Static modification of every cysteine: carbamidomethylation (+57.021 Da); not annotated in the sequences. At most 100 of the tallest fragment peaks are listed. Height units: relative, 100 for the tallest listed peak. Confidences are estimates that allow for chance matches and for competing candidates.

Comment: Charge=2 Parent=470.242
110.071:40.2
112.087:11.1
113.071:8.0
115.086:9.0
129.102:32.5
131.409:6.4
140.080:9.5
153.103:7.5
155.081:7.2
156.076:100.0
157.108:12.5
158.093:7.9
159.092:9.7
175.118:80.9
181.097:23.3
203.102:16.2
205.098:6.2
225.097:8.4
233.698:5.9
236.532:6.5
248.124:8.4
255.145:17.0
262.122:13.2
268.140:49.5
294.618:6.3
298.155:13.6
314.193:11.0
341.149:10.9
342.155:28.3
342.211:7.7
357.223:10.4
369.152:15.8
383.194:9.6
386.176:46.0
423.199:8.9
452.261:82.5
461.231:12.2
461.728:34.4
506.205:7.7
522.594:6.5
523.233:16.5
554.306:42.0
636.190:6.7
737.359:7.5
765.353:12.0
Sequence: RNDHLER
Confidence: 60%
Explained peaks: 110.071 imm(H) | 112.087 imm(R-NH3) | 157.108 y1-H2O | 158.093 y1-NH3 | 175.118 y1 | 262.122 b4++ | 369.152 b3-NH3 | 386.176 b3 | 461.231 prec-H2O++ | 461.728 prec-NH3++ | 506.205 b4-NH3 | 523.233 b4 | 554.306 y4 | 765.353 b6

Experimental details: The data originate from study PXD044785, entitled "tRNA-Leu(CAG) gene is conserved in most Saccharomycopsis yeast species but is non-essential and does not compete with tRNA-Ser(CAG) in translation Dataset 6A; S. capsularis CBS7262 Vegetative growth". The origin of the sample is Saccharomycopsis capsularis. The study asks whether the conserved tRNA-Leu(CAG) gene in Saccharomycopsis yeasts causes CUG codons to be translated as leucine, particularly during sporulation. This dataset profiles the proteome of vegetatively grown S. capsularis CBS7262. One sample was analysed as a fractionated digest and as a whole cell lysate, to check CUG codon translation by mass spectrometry. The sample: strain: CBS7262; material: cells; time: vegetative growth, 3 days; medium: YPD agar. Digestion of the proteins employed trypsin. Spectra were recorded on Q Exactive using HCD fragmentation.